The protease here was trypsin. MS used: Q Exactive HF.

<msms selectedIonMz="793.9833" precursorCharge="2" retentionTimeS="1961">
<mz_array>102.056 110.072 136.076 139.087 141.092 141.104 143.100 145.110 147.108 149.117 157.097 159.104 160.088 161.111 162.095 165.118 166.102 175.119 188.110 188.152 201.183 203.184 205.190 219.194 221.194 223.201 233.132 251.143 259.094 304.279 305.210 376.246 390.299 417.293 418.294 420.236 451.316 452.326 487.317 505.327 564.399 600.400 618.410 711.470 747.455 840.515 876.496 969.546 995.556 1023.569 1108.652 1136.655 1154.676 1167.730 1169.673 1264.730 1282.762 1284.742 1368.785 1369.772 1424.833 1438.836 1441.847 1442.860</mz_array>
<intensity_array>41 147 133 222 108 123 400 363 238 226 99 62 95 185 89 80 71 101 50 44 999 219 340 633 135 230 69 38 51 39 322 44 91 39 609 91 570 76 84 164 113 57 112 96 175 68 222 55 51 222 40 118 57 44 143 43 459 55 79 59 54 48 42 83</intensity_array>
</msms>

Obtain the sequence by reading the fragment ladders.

The uncharged mass of the precursor at m/z 793.9833 (2+) is 1585.952 Da.

The y ions, taken from the C-terminus, build up from water plus a proton (19.018):
y1 451.316: +432.298 = K(+304.21)
y2 564.399: +113.083 = L/I
y3 711.470: +147.071 = F
y4 840.515: +129.045 = E
y5 969.546: +129.031 = E
y7 1169.673: +200.127 = a gap, perhaps L/I + S, or T + V
MH+ minus the last y ion: 417.29 = L/I with the terminal +304.21

Stepping through the b ions from the N-terminus, beginning from a proton (1.007):
b1 418.294: +417.287 = L/I with the terminal +304.21
b2 505.327: +87.033 = S
b3 618.410: +113.083 = L/I
b4 747.455: +129.045 = E
b5 876.496: +129.041 = E
b6 1023.569: +147.073 = F
b7 1136.655: +113.086 = L/I
Final b -> MH+ less water: 432.29 = K(+304.21)

The peptide [iTRAQ8plex]-LSLEEFIK[iTRAQ8plex] is the match, with a theoretical mass of 1585.954 Da. The ladders do not distinguish L from I.

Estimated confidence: 0.99
Fragment assignments:
immonium E 102.056
intact tag 305.210
a(1) 390.299
b(1) 418.294
y(1) 451.316
b(2)-H2O 487.317
b(2) 505.327
y(2) 564.399
b(3)-H2O 600.400
b(3) 618.410
y(3) 711.470
b(4) 747.455
y(4) 840.515
b(5) 876.496
y(5) 969.546
b(6) 1023.569
a(7) 1108.652
b(7) 1136.655
y(7) 1169.673